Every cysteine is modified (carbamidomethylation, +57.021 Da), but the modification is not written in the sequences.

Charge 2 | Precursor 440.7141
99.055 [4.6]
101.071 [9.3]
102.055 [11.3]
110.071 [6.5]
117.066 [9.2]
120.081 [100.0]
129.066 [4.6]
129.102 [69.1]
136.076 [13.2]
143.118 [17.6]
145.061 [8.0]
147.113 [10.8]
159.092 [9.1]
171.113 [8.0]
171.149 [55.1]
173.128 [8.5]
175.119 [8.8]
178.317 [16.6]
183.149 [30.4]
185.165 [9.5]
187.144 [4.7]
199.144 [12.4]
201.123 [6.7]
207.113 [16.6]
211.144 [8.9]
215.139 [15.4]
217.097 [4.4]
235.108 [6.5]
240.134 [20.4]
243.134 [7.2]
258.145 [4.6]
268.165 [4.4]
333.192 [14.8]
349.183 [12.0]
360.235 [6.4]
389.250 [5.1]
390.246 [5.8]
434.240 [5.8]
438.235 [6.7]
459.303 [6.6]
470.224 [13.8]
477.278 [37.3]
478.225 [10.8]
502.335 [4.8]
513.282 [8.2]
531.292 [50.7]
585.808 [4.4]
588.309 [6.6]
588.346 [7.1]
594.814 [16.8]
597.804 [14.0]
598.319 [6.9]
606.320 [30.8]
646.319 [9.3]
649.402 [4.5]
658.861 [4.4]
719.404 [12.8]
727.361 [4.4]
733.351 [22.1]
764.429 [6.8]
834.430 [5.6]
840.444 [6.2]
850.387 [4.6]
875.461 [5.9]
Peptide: FSDPTWK
Posterior probability: 0.99
Competing matches: nothing close
Modifications: none; Calculated monoisotopic mass: 879.4127 Da; Precursor error: +1.1 ppm; Explained intensity: 37%; Backbone bonds with an ion: 6 of 6; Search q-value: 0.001; Measured neutral mass: 879.414 Da
Marked peaks:
y1 +K: 147.11
y2 +W: 333.19
y3 +T: 434.24
y4 +P: 531.29
y5 +D: 646.32
y6 +S: 733.35
b2 +FS: 235.11
y1-H2O: 129.10
y4-H2O: 513.28
b2-H2O: 217.10
a2: 207.11
F immonium: 120.08
W immonium: 159.09
Apparently also in the isolation window: VVLEKPIGSDLESSRK (4+), giving b2 199.14, y3 390.25, y4 477.28, y5 606.32, y6 719.40, y7 834.43

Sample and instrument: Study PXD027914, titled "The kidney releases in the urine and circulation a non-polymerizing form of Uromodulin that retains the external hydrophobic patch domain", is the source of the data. Conditions of this sample: organism: Homo sapiens; method: Orbitrap Fusion Lumos, trypsin digest, EThcD. Peptides were generated by digestion with trypsin. Fragment ions were generated by HCD.